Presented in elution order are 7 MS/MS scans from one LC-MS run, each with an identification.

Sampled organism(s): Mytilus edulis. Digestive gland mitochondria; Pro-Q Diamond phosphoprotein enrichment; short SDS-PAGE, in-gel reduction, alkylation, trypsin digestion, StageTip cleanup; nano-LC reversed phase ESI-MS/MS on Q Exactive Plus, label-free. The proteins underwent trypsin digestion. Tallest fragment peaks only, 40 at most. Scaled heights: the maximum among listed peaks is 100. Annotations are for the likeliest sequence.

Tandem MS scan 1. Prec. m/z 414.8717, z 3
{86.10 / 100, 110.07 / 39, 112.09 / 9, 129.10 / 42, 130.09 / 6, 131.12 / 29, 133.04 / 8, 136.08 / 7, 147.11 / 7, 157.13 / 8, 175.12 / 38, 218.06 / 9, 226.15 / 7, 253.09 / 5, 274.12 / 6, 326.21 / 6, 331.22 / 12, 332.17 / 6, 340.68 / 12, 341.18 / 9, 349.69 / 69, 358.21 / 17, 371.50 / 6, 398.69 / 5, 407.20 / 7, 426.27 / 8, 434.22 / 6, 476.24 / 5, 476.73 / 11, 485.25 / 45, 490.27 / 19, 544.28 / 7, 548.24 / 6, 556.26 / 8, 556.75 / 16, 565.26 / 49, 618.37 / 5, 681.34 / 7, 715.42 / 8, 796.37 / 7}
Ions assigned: 175.12 y1 +R | 331.22 y2 +R | 349.69 y5 2+ +HTE | 407.20 y6 2+ +D | 485.25 y8 2+ +GV | 565.26 y9 2+ +C[Carbamidomethyl] | 274.12 b2 +LC[Carbamidomethyl] | 544.28 y4-NH3 | 681.34 y5-NH3 | 340.68 y5-H2O 2+ | 341.18 y5-NH3 2+ | 796.37 y6-NH3 | 398.69 y6-NH3 2+ | 476.24 y8-H2O 2+ | 476.73 y8-NH3 2+ | 556.26 y9-H2O 2+ | 556.75 y9-NH3 2+ | 218.06 internal-C[Carbamidomethyl]G | 253.09 internal-DH | 86.10 L/I immonium | 110.07 H immonium | 112.09 R-NH3 immonium | 133.04 C(cam) immonium
Best hit: LC[Carbamidomethyl]GVDHTERR
Certainty: confident

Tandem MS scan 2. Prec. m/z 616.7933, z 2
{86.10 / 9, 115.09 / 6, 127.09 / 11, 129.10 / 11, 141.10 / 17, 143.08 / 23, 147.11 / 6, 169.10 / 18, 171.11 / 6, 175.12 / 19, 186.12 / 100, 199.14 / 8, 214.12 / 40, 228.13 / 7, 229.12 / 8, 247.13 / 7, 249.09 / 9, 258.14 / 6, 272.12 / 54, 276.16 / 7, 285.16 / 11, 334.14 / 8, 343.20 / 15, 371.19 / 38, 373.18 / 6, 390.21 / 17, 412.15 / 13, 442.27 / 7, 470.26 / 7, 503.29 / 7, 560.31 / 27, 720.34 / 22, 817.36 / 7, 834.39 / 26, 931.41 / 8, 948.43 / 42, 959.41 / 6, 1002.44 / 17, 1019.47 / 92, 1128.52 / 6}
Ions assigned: 175.12 y1 +R | 276.16 y2 +T | 390.21 y3 +N | 503.29 y4 +I | 560.31 y5 +G | 720.34 y6 +C[Carbamidomethyl] | 834.39 y7 +N | 948.43 y8 +N | 1019.47 y9 +A | 214.12 b2 +NV | 285.16 b3 +A | 373.18 y3-NH3 | 817.36 y7-NH3 | 931.41 y8-NH3 | 1002.44 y9-NH3 | 186.12 a2 | 171.11 internal-VA | 228.13 internal-IN | 86.10 L/I immonium
Best hit: NVANNC[Carbamidomethyl]GINTR
Certainty: confident

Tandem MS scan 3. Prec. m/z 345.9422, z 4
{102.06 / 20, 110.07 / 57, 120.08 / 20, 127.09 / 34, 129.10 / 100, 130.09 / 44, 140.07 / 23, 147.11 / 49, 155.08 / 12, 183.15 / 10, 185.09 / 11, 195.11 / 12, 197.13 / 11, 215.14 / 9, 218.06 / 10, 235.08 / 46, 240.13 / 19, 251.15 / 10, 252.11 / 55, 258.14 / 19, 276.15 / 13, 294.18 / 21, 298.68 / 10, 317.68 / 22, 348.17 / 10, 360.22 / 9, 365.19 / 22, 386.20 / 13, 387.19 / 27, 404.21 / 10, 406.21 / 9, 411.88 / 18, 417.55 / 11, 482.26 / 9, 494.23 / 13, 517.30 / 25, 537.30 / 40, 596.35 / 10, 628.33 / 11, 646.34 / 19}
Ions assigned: 147.11 y1 +K | 276.15 y2 +E | 404.21 y3 +Q | 517.30 y4 +L | 646.34 y5 +E | 365.19 b3 +INH | 129.10 y1-H2O | 130.09 y1-NH3 | 258.14 y2-H2O | 386.20 y3-H2O | 387.19 y3-NH3 | 628.33 y5-H2O | 348.17 b3-NH3 | 494.23 internal-NHIE | 102.06 E immonium | 110.07 H immonium
Best hit: INHIEKELQEK
Certainty: confident

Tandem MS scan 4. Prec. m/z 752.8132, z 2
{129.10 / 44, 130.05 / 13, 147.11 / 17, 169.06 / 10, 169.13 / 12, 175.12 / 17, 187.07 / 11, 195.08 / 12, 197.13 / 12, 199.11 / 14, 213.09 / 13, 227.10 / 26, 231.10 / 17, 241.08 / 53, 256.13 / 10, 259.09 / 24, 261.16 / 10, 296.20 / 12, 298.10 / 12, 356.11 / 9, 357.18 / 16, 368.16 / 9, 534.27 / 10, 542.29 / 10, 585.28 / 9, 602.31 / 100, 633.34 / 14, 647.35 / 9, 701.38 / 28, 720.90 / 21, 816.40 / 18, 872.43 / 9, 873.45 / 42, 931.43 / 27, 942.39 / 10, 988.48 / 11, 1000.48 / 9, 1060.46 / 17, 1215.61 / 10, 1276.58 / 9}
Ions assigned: 175.12 y1 +R | 602.31 y5 | 701.38 y6 +V | 816.40 y7 +D | 931.43 y8 +D | 1060.46 y9 +E | 187.07 b2 +EG | 585.28 y5-NH3 | 169.06 b2-H2O | 298.10 b3-H2O
Best hit: EGEEEDDVPMAQR
Certainty: confident

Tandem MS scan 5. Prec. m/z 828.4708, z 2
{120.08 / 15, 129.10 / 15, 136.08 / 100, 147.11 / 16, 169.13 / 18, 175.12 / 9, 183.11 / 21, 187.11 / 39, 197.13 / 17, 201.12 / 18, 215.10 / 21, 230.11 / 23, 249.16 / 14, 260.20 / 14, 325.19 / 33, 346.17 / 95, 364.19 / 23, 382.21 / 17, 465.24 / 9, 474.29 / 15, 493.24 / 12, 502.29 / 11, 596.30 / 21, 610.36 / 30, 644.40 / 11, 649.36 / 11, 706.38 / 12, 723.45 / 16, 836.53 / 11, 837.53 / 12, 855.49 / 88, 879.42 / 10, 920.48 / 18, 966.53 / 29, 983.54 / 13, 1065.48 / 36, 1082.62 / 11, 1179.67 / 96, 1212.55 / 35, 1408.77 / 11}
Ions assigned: 147.11 y1 +K | 260.20 y2 +L | 474.29 y4 +VD | 644.40 y6 +GI | 855.49 y8 +PN | 983.54 y9 +Q | 1082.62 y10 +V | 1179.67 y11 +P | 201.12 b2 +VT | 364.19 b3 +Y | 129.10 y1-H2O | 966.53 y9-NH3 | 183.11 b2-H2O | 346.17 b3-H2O | 169.13 internal-PV-CO | 187.11 internal-VD-CO | 197.13 internal-PV | 215.10 internal-VD | 325.19 internal-PVQ | 382.21 internal-PNGI | 596.30 internal-PNGIVD | 136.08 Y immonium
Best hit: VTYLPVQPNGIVDLK
Certainty: confident

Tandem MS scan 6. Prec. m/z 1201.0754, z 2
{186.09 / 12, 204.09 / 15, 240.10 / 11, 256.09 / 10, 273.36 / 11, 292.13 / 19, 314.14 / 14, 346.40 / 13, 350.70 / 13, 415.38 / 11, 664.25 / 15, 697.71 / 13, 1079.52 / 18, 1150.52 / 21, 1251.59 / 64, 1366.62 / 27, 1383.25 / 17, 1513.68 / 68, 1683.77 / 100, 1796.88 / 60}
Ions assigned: 1079.52 y9 | 1366.62 y12 +DTA | 1513.68 y13 +F | 1683.77 y15 +GL | 1796.88 y16 +L | 186.09 b2 +GQ | 314.14 b3 +Q | 1251.59 b11 | 292.13 internal-QY
Best hit: GQQYQLGLFDTAGQEEYQGLR
Certainty: probable

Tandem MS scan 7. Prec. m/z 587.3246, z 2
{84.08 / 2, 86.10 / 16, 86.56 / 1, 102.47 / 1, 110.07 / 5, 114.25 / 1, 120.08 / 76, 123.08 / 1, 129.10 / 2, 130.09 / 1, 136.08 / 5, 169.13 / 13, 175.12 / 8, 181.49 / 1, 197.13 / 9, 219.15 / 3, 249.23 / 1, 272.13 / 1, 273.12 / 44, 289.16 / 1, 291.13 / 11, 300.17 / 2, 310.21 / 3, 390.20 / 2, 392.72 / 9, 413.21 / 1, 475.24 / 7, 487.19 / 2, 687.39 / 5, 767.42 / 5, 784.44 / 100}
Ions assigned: 175.12 y1 +R | 289.16 y2 +N | 475.24 y3 +W | 687.39 y5 +VL | 784.44 y6 +P | 392.72 y6 2+ | 291.13 b2 +[Acetyl]-TF | 390.20 b3 +V | 272.13 y2-NH3 | 767.42 y6-NH3 | 273.12 b2-H2O | 169.13 internal-VP-CO | 197.13 internal-VP | 300.17 internal-LW | 310.21 internal-PVL | 86.10 L/I immonium | 120.08 F immonium
Best hit: [Acetyl]-TFVPVLWNR
Certainty: confident